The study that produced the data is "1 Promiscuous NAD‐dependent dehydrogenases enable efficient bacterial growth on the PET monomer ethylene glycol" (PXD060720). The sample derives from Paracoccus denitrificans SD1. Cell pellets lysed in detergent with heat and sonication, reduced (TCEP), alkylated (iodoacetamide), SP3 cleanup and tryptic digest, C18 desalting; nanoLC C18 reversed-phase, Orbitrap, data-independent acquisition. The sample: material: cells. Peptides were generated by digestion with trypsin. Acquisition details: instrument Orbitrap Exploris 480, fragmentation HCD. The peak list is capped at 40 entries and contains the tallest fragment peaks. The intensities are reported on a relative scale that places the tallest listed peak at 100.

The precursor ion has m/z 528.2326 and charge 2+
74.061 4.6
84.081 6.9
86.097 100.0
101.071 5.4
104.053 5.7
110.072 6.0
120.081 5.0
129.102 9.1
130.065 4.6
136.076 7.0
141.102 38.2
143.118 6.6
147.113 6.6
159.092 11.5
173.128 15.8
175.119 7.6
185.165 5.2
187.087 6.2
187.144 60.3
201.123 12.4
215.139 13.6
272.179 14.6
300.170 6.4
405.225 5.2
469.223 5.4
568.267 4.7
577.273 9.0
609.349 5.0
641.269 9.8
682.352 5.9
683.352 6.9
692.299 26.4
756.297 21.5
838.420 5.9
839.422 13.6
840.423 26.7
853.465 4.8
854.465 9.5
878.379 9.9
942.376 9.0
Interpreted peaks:
175.12	y1
469.22	y3
641.27	y5
756.30	y6
942.38	y7
300.17	b2
405.23	y3-CH4SO
577.27	y5-CH4SO
692.30	y6-CH4SO
878.38	y7-CH4SO
272.18	a2
86.10	Imm-L/I
104.05	Imm-M
120.08	Imm-F
159.09	Imm-W
Possible peptides:
1) IWDGDFM[Oxidation]R | very high
Intensity explained: 46%
Bonds covered: 5 of 7
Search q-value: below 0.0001
Protein's organism: Paracoccus denitrificans